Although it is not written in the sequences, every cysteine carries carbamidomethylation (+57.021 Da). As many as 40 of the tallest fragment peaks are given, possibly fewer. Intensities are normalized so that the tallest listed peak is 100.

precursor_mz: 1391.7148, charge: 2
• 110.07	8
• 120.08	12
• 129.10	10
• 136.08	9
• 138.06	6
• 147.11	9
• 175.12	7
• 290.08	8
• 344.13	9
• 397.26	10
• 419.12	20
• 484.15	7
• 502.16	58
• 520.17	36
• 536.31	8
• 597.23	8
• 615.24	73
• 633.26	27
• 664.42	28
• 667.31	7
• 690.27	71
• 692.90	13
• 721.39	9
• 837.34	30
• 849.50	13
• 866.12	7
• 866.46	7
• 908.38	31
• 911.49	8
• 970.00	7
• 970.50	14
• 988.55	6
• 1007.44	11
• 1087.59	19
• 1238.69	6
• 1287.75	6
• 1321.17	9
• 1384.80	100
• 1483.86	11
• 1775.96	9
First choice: (+43.01)-DMETIGFAVYEVPPELVGQPAVHLK
Match confidence: 0.99
Alternatives: n/a
Elemental formula: C127H196N30O38S | Precursor neutral mass: 2781.415 Da
Identified fragments: y1 +K (147.11) | y3 +HL (397.26) | y6 +PAV (664.42) | y12 (1287.75) | y13 +P (1384.80) | y13++ (692.90) | y14 +V (1483.86) | y16 +YE (1775.96) | b2 +(+43.01)-DM (290.08) | b3 +E (419.12) | b4 +T (520.17) | b5 +I (633.26) | b6 +G (690.27) | b7 +F (837.34) | b8 +A (908.38) | b9 +V (1007.44) | y1-H2O (129.10) | b4-H2O (502.16) | b5-H2O (615.24) | internal-PPELV (536.31) | imm. H (110.07) | imm. F (120.08) | imm. Y (136.08)

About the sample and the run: The material is from Homo sapiens. Experimental condition: material: cell line; strain: SNU119. The proteins underwent trypsin digestion. The method of fragmentation was HCD.